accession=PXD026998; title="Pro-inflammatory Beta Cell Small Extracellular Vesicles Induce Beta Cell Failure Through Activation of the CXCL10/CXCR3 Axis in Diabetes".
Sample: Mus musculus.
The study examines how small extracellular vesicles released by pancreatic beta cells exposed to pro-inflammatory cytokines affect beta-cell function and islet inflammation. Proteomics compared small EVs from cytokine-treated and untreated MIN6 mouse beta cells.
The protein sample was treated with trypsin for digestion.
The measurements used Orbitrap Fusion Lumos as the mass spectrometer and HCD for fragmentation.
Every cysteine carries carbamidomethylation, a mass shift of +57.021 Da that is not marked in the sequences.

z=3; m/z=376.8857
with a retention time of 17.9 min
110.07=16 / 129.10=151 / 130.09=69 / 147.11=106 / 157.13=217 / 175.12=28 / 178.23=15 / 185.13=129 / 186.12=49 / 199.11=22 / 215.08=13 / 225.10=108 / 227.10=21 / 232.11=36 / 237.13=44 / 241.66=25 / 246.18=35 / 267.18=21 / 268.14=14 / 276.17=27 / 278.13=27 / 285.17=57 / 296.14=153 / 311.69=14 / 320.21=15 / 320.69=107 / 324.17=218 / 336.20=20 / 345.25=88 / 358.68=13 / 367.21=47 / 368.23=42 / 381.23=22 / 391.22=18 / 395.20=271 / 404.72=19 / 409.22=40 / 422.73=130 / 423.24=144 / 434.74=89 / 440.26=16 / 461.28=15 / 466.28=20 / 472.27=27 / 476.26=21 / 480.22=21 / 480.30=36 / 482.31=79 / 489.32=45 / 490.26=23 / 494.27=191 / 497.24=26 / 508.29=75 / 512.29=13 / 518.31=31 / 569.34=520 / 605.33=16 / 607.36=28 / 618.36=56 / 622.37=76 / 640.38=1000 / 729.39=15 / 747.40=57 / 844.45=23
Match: GKVPEESVRK (confidence 90%)
Mass error: +4.8 ppm; Bond coverage: 6 of 9; Species: Mus musculus; Order not fixed by the main ion series: G1-K2, S7-R9
What each peak is: [(129.10, "y1-H2O"), (130.09, "y1-NH3"), (147.11, "y1"), (186.12, "b2"), (267.18, "b3-H2O"), (404.72, "b8-H2O 2+"), (422.73, "y7 2+"), (472.27, "y8 2+"), (489.32, "y4"), (618.36, "y5"), (729.39, "y6-H2O"), (747.40, "y6"), (844.45, "y7")]
Likely interfering peptide: IASHVVK, 2+, precursor 377.24. Ions: b2 185.13, y2 246.18, y3 345.25, b4 409.22, y4 482.31, b5 508.29, y5 569.34, b6 607.36, y6 640.38